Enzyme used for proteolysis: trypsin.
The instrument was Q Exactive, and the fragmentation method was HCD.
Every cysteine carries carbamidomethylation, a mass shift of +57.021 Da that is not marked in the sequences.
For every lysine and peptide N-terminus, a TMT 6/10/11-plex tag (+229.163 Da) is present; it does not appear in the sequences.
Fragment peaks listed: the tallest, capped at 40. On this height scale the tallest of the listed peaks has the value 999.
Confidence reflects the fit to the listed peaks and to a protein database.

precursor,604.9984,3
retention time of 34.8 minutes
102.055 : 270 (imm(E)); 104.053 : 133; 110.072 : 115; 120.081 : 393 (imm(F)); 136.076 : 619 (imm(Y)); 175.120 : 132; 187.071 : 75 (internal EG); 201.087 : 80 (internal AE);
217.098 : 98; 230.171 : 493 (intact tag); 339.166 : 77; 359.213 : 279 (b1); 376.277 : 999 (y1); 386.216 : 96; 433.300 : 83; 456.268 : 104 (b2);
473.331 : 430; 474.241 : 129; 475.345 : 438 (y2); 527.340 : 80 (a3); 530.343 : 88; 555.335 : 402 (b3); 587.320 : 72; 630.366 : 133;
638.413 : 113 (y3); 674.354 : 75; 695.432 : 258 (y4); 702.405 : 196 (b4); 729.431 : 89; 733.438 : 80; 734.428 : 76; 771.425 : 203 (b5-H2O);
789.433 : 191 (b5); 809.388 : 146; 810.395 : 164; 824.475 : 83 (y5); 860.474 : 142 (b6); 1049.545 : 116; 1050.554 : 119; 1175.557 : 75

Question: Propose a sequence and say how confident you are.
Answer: EPVFSAEEGYVK
Match confidence: very strong

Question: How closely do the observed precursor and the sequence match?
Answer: The deviation from the calculated m/z of 604.9976 is +1.2 ppm.

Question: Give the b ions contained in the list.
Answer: b1, b2, b3, b4, b5 and b6.